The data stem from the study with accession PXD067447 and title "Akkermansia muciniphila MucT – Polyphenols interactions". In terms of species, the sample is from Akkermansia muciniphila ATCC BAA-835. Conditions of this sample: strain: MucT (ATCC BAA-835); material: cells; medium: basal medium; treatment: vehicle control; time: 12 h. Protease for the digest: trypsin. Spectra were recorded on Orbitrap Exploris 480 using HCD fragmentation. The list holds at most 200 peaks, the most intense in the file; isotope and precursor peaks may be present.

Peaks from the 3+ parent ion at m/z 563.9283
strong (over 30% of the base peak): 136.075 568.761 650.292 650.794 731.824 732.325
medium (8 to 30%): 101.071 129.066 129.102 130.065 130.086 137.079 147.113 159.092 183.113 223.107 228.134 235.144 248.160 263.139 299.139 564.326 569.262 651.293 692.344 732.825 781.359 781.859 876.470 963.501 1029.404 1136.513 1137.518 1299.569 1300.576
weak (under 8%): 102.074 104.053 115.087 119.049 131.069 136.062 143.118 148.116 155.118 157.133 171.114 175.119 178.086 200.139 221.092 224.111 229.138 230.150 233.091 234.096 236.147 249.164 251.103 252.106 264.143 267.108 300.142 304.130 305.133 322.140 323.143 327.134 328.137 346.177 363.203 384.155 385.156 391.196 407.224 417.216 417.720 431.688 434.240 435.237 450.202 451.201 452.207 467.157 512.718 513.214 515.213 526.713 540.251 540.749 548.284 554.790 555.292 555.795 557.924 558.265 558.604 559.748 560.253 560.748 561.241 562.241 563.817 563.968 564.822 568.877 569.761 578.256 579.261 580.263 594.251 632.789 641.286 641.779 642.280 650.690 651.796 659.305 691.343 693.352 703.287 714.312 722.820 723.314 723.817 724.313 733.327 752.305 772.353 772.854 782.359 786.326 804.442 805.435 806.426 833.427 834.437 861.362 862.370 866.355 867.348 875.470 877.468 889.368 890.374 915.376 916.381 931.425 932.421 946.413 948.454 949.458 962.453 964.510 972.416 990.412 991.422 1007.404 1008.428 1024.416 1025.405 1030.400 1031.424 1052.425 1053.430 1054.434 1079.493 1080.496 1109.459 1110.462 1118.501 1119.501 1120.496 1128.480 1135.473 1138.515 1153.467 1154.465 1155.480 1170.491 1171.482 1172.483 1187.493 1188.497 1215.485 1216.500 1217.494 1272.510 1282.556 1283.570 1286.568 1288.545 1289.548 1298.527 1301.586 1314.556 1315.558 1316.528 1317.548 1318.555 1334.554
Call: GAVYYGMDRENWTK (confidence 99%)
Matched intensity: 71%
From protein: Glycoside hydrolase family 31 (Amuc_1008, B2UQU9)
Observed mass: 1688.763 Da
Order taken from the database: G1-A2, R9-E10
Matched peaks:
ion	m/z
y1	147.113
y2	248.160
y3	434.240
y4	548.284
y6	833.427
y6 2+	417.216
y7	948.454
y8	1079.493
y8 2+	540.251
y9	1136.513
y9 2+	568.761
y10	1299.569
y10 2+	650.292
y11 2+	731.824
y12 2+	781.359
b2	129.066
b3	228.134
b4	391.196
y1-H2O	129.102
y1-NH3	130.086
y2-H2O	230.150
y7-NH3	931.425
y9-H2O	1118.501
y9-NH3 2+	560.253
y10-NH3	1282.556
y10-H2O 2+	641.286
y10-NH3 2+	641.779
y11-H2O 2+	722.820
y11-NH3 2+	723.314
y12-H2O 2+	772.353
a2	101.071
a3	200.139
a4	363.203
precursor-H2O 3+	557.924
int AV-CO	143.118
int AV	171.114
int YG	221.092
int VY-CO	235.144
int VY	263.139
int YY-CO	299.139
int YY	327.134
int YYG	384.155
int YGMD	467.157
immonium M	104.053
immonium Y	136.075
immonium W	159.092
a2 isotope	102.074
immonium Y isotope	137.079
y1 isotope	148.116
b3 isotope	229.138
int VY-CO isotope	236.147
y2 isotope	249.164
int VY isotope	264.143
int YY-CO isotope	300.142
int YY isotope	328.137
int YYG isotope	385.156
y6 2+ isotope	417.720
y8 2+ isotope	540.749
y9 2+ isotope	569.262
y9 2+ 2nd isotope	569.761
y10-NH3 2+ isotope	642.280
y10 2+ isotope	650.794
y10 2+ 2nd isotope	651.293
y10 2+ 3rd isotope	651.796
y11-NH3 2+ isotope	723.817
y11-NH3 2+ 2nd isotope	724.313
y11 2+ isotope	732.325
y11 2+ 2nd isotope	732.825
y11 2+ 3rd isotope	733.327
y12-H2O 2+ isotope	772.854
y12 2+ isotope	781.859
y12 2+ 2nd isotope	782.359
y6 isotope	834.437
y7-NH3 isotope	932.421
y7 isotope	949.458
y8 isotope	1080.496
y9 isotope	1137.518
y9 2nd isotope	1138.515
y10-NH3 isotope	1283.570
y10 isotope	1300.576
y10 2nd isotope	1301.586
Probably mixed in: YSALIQGMDK/2 at m/z 563.28, with b2 251.103, b3 322.140, y4 450.202, y5 578.256, y6 691.343, y8 875.470